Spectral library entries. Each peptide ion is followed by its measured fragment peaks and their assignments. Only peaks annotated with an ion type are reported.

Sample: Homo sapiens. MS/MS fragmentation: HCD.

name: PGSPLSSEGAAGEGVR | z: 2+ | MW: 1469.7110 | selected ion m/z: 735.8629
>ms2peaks
127.087: 408 a2
129.102: 1111 internal GV-CO
155.082: 2834 b2
157.097: 401 internal GV
175.119: 1236 y1
183.149: 3083 internal PL-CO
185.092: 713 internal SP
201.124: 346 internal LS
211.144: 1334 internal PL
214.120: 334 a3
224.103: 710 b3-H2O
242.114: 4023 b3
280.166: 1476 internal SPL-H2O
298.177: 1482 internal SPL
321.156: 289 b4-H2O
331.209: 1664 y3
339.167: 843 b4
355.199: 270 internal GSPL
385.210: 323 internal SPLS
424.256: 1216 a5
452.249: 759 b5
517.273: 1142 y5
521.275: 308 b6-H2O
588.311: 1340 y6
606.304: 812 y13-H2O++
615.310: 2186 y13++
649.821: 578 y14-H2O++
659.348: 829 y7
716.369: 4038 y8
845.412: 2281 y9
932.444: 4685 y10
1001.467: 587 y11-H2O
1019.476: 9999 y11
1132.561: 2137 y12
1229.612: 3818 y13
1316.646: 564 y14
1373.665: 1673 y15
//
Confidence in the match: very high